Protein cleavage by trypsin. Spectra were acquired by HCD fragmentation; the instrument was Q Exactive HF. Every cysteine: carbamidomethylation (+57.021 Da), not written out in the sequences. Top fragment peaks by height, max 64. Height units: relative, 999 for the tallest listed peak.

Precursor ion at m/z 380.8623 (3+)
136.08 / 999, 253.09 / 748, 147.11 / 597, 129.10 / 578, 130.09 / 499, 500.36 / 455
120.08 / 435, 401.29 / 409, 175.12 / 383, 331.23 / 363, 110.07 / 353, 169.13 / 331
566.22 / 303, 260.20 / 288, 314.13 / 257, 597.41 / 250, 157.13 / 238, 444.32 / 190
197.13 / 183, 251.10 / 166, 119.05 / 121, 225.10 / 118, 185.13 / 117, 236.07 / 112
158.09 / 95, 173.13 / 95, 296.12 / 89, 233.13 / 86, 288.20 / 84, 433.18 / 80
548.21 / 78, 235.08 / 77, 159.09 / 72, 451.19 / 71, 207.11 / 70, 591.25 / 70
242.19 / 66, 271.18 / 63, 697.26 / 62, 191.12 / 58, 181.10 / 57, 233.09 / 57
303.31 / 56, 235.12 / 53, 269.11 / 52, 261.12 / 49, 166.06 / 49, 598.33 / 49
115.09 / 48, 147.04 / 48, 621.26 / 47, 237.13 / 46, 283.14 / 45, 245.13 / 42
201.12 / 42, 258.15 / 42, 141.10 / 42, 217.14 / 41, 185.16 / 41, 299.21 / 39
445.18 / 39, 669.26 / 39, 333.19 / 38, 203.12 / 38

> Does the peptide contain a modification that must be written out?
Modifications to report: none.

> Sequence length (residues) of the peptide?
10 residues long.

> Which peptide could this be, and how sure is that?
DHPTDMLALK, almost certain, 99%

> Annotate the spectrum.
110.07 is imm H; 129.10 is y(1)-H2O; 130.09 is y(1)-NH3; 147.11 is y(1); 225.10 is a(2); 235.08 is b(2)-H2O; 242.19 is y(2)-H2O; 253.09 is b(2); 260.20 is y(2); 296.12 is internal PTD-H2O; 314.13 is internal PTD; 331.23 is y(3); 433.18 is b(4)-H2O; 444.32 is y(4); 445.18 is internal PTDM; 451.19 is b(4); 548.21 is b(5)-H2O; 566.22 is b(5); 669.26 is a(6); 697.26 is b(6)

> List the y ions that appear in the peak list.
y1, y2, y3 and y4.

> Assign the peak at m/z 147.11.
m/z 147.11 is due to y(1), that is, the last residue (K), charge 1+.

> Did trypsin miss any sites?
None.